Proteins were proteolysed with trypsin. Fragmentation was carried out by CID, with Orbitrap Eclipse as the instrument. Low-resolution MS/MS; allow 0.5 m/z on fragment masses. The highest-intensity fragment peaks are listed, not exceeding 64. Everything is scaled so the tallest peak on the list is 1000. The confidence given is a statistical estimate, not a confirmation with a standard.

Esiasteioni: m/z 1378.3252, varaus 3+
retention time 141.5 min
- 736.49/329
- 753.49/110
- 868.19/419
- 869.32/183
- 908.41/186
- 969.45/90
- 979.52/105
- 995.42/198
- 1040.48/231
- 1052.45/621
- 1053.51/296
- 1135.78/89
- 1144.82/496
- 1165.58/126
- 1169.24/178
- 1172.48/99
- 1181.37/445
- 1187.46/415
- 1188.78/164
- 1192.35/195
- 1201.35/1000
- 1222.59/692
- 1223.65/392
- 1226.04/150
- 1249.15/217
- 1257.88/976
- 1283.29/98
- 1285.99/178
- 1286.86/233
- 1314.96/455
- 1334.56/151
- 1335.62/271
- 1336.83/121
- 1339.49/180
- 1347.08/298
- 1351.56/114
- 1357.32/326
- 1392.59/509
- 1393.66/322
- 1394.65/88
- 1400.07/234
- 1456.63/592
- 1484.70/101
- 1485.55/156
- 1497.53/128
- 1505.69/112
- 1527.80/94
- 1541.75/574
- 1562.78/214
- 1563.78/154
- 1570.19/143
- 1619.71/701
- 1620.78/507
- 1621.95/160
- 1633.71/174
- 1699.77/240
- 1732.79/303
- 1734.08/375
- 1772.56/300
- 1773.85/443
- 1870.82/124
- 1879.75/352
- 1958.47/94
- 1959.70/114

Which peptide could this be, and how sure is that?
[TMT6plex]-GHSELDTAFM[Oxidation]YC[Carbamidomethyl]DGQSENILGGLGLGLGSGDC[Carbamidomethyl]TVK[TMT6plex] (confidence 0.99)

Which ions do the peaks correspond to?
736.49 -> y4, 753.49 -> y13^2 or b5, 868.19 -> b6, 869.32 -> b6 isotope, 908.41 -> y6, 969.45 -> b7, 979.52 -> b15^2, 995.42 -> y7, 1040.48 -> b8, 1052.45 -> y8, 1053.51 -> y8 isotope, 1144.82 -> b18^2, 1165.58 -> y9, 1181.37 -> y22^2, 1187.46 -> b9, 1201.35 -> b19^2, 1222.59 -> y10, 1223.65 -> y10 isotope, 1257.88 -> b20^2, 1285.99 -> b21^2, 1314.96 -> b22^2, 1334.56 -> b10, 1335.62 -> y11, 1392.59 -> y12, 1393.66 -> y12 isotope, 1400.07 -> y25^2 or b24^2, 1456.63 -> b25^2, 1484.70 -> b26^2, 1497.53 -> b11, 1505.69 -> y13, 1562.78 -> y14, 1563.78 -> y14 isotope, 1570.19 -> b28^2, 1619.71 -> y15, 1620.78 -> y15 isotope, 1699.77 -> b31^2, 1732.79 -> y16, 1772.56 -> b13, 1879.75 -> b34^2

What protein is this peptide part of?
Aflatoxin B1 aldehyde reductase member 2 (Akr7a2, Q8CG76), residues 75 to 109.